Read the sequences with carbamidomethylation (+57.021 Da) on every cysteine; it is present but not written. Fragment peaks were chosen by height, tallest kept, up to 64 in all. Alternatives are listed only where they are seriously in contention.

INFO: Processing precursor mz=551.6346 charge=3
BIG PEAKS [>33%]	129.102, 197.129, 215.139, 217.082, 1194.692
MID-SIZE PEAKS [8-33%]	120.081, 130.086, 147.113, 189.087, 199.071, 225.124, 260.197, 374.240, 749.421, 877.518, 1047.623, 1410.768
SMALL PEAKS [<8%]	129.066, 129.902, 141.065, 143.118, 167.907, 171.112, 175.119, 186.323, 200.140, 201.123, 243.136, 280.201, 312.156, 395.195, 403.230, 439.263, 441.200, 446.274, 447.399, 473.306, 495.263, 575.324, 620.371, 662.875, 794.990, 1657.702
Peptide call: ELSEFGIKEFVNIK 99%
Modified residues: none
Elemental formula: C77H121N17O23
Theoretical neutral mass: 1651.8821 Da
Backbone bonds with an ion: 10 of 13
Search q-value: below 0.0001
From protein: Succinate-semialdehyde dehydrogenase (gabD, A0A060HQR8)
Protein positions: 437-450
Taxon: Nitrososphaera viennensis
Measured neutral mass: 1651.882 Da
Residues the ladder does not order: E1-L2, S3-E4, G6-I7
Peak identities: imm F (120.081); y1-H2O (129.102); y1-NH3 (130.086); int. GI-CO (143.118); y1 (147.113); int. GI (171.112); int. SE-CO (189.087); int. SE-H2O (199.071); int. LS (201.123); a2 (215.139); int. SE (217.082); b2-H2O (225.124); b2 (243.136); y2 (260.197); b3-H2O (312.156); y3 (374.240); y7++ (439.263); b4-H2O (441.200); int. FGIK (446.274); y4 (473.306); y5 (620.371); y6 (749.421); y7 (877.518); y9 (1047.623); y10 (1194.692); y12 (1410.768)

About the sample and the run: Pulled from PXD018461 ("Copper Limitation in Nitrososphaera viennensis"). Species of origin: Nitrososphaera viennensis EN76. Recorded for this sample: strain: EN76; material: cells; treatment: copper limitation (TETA chelator); time: 13 days; extract: TRIzol protein extract. The peptides result from digestion with trypsin. Mass spectrometer used: Q Exactive Plus. Processing: isotope clusters collapsed and converted to charge 1; other peaks left as measured.